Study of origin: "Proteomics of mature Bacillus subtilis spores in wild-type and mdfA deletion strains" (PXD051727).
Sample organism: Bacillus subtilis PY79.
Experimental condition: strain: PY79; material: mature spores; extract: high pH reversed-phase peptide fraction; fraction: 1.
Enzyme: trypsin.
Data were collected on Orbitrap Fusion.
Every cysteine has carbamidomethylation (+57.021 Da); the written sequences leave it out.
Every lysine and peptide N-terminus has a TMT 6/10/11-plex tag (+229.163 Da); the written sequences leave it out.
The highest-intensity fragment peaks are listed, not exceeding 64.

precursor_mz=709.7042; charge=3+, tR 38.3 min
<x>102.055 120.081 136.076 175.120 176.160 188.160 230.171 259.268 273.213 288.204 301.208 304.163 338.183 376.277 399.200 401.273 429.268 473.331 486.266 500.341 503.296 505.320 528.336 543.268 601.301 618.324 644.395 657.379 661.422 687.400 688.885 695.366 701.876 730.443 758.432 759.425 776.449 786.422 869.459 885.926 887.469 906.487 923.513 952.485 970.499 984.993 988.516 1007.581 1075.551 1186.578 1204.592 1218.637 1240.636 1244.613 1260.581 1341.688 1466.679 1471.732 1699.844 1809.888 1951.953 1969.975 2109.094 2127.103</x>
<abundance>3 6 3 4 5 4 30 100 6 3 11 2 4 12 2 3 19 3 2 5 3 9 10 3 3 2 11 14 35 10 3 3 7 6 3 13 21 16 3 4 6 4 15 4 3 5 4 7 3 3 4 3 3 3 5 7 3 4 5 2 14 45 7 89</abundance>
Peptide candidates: {"AQVEETTSEFDREK": 0.99}
Mods: only the fixed ones
Formula: C85[13C]8H149N21[15N]2O33
Calculated monoisotopic mass: 2126.0897 Da
Precursor mass error: +0.5 ppm
Intensity explained: 58%
Observed mass: 2126.091 Da
Residues whose order the peaks leave open: none
Peak identities:
* 102.055 = E immonium
* 120.081 = F immonium
* 230.171 = intact tag
* 273.213 = a1
* 301.208 = b1
* 376.277 = y1
* 401.273 = a2
* 429.268 = b2
* 500.341 = a3
* 505.320 = y2
* 528.336 = b3
* 644.395 = y3-NH3
* 657.379 = b4
* 661.422 = y3
* 758.432 = y4-H2O
* 759.425 = y4-NH3
* 776.449 = y4
* 786.422 = b5
* 869.459 = b6-H2O
* 887.469 = b6
* 906.487 = y5-NH3
* 923.513 = y5
* 970.499 = b7-H2O
* 988.516 = b7
* 1075.551 = b8
* 1186.578 = b9-H2O
* 1204.592 = b9
* 1240.636 = y8
* 1341.688 = y9
* 1466.679 = b11
* 1809.888 = y13-NH3
* 2127.103 = prec